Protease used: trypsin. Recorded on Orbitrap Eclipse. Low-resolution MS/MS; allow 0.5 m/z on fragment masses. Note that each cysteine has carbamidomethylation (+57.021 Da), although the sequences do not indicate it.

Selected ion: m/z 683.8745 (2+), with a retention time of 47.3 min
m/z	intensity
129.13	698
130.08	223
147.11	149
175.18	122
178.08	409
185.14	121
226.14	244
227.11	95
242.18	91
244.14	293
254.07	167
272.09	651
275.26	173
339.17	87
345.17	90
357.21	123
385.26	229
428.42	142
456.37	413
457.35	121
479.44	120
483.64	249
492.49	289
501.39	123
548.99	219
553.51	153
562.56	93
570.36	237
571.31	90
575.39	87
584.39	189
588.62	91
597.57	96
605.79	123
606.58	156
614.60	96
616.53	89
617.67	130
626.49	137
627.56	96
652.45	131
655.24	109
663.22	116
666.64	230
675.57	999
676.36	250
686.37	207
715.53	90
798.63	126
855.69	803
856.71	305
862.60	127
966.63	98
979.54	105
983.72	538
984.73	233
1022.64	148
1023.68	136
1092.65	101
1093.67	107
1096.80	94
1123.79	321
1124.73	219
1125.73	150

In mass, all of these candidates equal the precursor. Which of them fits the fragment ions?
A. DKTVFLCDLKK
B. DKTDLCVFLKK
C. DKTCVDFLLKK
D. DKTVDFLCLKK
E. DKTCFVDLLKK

The answer is E. Counting the matched b and y ions gives 11 for A, 10 for B, 12 for C, 10 for D and 15 for E.

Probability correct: 0.99
Interpreted peaks: 147.11 = y1; 275.26 = y2; 501.39 = y4; 616.53 = y5; 715.53 = y6; 862.60 = y7; 1022.64 = y8; 1123.79 = y9; 562.56 = y9++; 626.49 = y10++; 244.14 = b2; 345.17 = b3; 652.45 = b5; 979.54 = b8; 1092.65 = b9; 129.13 = y1-H2O; 226.14 = b2-H2O; 1124.73 = y9 iso1